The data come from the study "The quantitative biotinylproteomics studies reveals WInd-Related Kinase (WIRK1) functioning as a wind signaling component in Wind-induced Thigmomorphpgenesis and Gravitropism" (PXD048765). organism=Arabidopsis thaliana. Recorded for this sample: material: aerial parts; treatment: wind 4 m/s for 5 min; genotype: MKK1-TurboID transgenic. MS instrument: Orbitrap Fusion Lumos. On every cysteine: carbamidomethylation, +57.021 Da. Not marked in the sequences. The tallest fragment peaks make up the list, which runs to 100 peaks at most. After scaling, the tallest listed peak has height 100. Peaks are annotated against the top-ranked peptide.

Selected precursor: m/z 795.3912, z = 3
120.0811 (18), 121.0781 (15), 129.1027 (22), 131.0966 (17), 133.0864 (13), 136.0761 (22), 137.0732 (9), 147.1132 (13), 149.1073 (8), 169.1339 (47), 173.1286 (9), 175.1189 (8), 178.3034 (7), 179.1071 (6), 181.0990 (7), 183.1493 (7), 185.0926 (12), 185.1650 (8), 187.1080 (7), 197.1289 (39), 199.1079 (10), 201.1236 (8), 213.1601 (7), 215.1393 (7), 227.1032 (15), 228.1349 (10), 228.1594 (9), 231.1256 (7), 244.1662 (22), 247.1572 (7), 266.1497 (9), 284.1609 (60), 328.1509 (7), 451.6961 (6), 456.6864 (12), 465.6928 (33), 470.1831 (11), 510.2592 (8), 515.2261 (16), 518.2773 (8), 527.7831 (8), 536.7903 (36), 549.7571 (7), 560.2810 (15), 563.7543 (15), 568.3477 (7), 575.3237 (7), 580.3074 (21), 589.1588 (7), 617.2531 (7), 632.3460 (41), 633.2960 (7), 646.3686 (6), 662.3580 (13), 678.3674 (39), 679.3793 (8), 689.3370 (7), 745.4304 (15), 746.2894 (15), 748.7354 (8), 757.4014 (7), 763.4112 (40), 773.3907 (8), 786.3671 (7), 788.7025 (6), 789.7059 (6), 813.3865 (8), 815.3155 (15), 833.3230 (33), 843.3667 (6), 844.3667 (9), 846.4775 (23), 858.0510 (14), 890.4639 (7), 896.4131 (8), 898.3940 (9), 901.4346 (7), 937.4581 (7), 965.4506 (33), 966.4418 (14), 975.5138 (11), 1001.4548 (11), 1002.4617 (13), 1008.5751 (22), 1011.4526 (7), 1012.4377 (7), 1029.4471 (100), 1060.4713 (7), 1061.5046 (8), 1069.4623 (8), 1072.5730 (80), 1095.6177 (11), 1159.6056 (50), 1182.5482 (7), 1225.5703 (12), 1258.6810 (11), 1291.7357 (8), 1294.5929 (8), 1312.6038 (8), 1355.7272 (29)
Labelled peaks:
  147.1132 y1
  244.1662 y2
  575.3237 y5
  632.3460 y6
  745.4304 y7
  846.4775 y8
  975.5138 y9
  1072.5730 y10
  536.7903 y10++
  1159.6056 y11
  580.3074 y11++
  1258.6810 y12
  1355.7272 y13
  678.3674 y13++
  470.1831 b4
  617.2531 b5
  746.2894 b6
  833.3230 b7
  465.6928 b8++
  1029.4471 b9
  515.2261 b9++
  563.7543 b10++
  1225.5703 b11
  1312.6038 b12
  129.1027 y1-H2O
  568.3477 y6-CH4SO
  1008.5751 y10-CH4SO
  527.7831 y10-H2O++
  1095.6177 y11-CH4SO
  1291.7357 y13-CH4SO
  646.3686 y13-CH4SO++
  815.3155 b7-H2O
  456.6864 b8-H2O++
  965.4506 b9-CH4SO
  1294.5929 b12-H2O
  1001.4548 a9
  169.1339 int. PV-CO
  185.0926 int. SP
  187.1080 int. VS
  197.1289 int. PV
  199.1079 int. PE-CO
  215.1393 int. TI
  227.1032 int. PE
  266.1497 int. SPV-H2O
  284.1609 int. SPV
  328.1509 int. PET
  510.2592 int. PVSPE
  120.0811 immonium F
  966.4418 b9-CH4SO M+1
  1002.4617 a9 M+1
Best match: GQHM(ox)FESPVPVSPETIGAM(ox)LPK
Assignment confidence: high, 99%
Modified residues: oxidation on M4 and oxidation on M19
Monoisotopic mass: 2383.1552 Da
Mass error: -1.4 ppm
Explained intensity: 70%
Cleavages seen: 16 of 21
Stretches of unproven order: G1-M4, A18-L20